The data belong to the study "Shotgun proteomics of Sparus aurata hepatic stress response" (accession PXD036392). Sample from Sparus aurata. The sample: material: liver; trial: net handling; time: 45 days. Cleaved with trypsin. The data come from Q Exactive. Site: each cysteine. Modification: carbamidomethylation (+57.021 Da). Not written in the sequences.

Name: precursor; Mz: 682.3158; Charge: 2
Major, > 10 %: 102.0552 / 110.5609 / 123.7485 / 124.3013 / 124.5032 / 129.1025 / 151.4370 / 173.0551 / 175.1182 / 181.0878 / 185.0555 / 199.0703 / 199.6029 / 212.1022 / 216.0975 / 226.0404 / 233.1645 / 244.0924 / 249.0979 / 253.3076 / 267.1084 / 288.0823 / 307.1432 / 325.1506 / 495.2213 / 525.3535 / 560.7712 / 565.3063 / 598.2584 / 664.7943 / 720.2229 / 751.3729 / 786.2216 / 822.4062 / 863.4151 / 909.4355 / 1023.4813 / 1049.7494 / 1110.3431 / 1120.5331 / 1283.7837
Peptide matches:
1. NEPNSAGELNYR, 99%
Molecular formula: C56H86N18O22
Explained intensity: 51%
Backbone bonds with an ion: 7 of 11
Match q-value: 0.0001
Protein: Putative hydroxypyruvate isomerase (HYI, A0A671X8A8)
Position in protein: 194-205
Species: Sparus aurata
Neutral mass: 1362.617 Da
Order taken from the database: N1-E2, G7-E8, L9-Y11
Fragment ions: 102.0552: E immonium, 175.1182: y1, 212.1022: PN internal, 216.0975: a2, 244.0924: b2, 560.7712: y10 2+, 565.3063: y4, 751.3729: y6, 822.4062: y7, 909.4355: y8, 1023.4813: y9, 1120.5331: y10